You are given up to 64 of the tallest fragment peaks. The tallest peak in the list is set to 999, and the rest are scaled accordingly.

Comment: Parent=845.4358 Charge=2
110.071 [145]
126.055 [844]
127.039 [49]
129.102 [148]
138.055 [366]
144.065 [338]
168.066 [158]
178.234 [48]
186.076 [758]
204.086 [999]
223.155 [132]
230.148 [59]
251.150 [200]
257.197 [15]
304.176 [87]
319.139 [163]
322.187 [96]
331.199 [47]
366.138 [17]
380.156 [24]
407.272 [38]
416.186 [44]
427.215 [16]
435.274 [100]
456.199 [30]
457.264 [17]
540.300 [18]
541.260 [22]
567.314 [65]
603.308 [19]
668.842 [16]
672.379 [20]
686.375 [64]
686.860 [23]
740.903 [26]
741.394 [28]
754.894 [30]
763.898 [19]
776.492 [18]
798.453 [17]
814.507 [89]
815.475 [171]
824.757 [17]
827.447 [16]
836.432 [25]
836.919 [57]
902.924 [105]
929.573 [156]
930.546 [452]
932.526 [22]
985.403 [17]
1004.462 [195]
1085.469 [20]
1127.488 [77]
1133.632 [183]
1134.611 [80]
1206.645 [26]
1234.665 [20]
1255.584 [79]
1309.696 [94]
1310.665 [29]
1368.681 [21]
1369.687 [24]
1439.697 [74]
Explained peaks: y2 +HY at 319.14; y3 +H at 456.20; y10 at 1127.49; y11 +K at 1255.58; y12 +I at 1368.68; y13 +A at 1439.70; b2 +HL at 251.15; b3 +A at 322.19; b4 +I at 435.27; b8 at 776.49; b12 at 1234.67; b13^2 +H at 686.38; b14^2 +H at 754.89; b3-H2O at 304.18; a2 at 223.16; precursor-H2O^2 at 836.43; precursor-NH3^2 at 836.92; Imm-H at 110.07; y12 13C at 1369.69
Peptide call: HLAIKAAAAHSYHHY
Confidence in the match: confident
Calculated monoisotopic mass: 1688.8536 Da
Mass error: +2.1 ppm
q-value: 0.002
Protein's organism: Diaphorina citri
Precursor neutral mass: 1688.857 Da
Order taken from the database: H1-L2, A9-Y12

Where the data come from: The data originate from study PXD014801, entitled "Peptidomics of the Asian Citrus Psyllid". Material from Diaphorina citri was analysed. These are peptides measured without any protease digest. Instrument = Orbitrap Fusion Lumos.